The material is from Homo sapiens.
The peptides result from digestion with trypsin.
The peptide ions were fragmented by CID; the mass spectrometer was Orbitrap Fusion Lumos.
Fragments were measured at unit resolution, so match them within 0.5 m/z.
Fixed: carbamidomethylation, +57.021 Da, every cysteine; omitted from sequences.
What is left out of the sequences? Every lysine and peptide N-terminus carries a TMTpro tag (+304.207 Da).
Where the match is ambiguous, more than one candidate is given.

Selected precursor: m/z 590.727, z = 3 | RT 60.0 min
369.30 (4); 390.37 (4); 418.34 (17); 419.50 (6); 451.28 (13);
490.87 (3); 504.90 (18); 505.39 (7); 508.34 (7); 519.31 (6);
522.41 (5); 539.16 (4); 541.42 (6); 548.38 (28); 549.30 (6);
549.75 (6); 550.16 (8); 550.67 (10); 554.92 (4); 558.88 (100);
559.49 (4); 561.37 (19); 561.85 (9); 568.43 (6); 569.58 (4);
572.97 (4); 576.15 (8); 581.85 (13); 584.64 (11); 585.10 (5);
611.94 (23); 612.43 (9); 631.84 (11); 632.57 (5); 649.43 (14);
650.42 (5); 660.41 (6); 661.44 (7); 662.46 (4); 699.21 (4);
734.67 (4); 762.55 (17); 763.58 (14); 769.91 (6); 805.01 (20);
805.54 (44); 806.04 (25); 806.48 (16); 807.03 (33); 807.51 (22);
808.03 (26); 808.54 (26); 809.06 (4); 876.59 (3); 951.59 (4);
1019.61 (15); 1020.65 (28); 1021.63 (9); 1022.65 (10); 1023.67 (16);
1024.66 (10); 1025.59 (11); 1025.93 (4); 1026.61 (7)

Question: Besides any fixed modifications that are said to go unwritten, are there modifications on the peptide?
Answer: No, none to report.

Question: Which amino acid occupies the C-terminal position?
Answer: Lysine [K].

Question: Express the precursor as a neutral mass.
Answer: That works out to 1769.159 Da: (m/z − 1.00728) × 3.

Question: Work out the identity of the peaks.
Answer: 451.28 y1; 548.38 y2; 649.43 y3; 762.55 y4; 504.90 b4^2; 561.37 b5^2; 611.94 b6^2; 660.41 b7^2; 549.30 y2+i; 650.42 y3+i

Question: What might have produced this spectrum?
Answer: KTGLITPK
Confidence: 99%

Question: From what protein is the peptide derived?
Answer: DNA mismatch repair protein Msh6 (MSH6, P52701), residues 923 to 930.

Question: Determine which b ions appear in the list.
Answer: b4, b5, b6 and b7.

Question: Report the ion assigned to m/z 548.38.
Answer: The identity of the m/z 548.38 peak is y2: the last 2 residues (PK), charge 1+.

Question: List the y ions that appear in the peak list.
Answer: y1, y2, y3 and y4.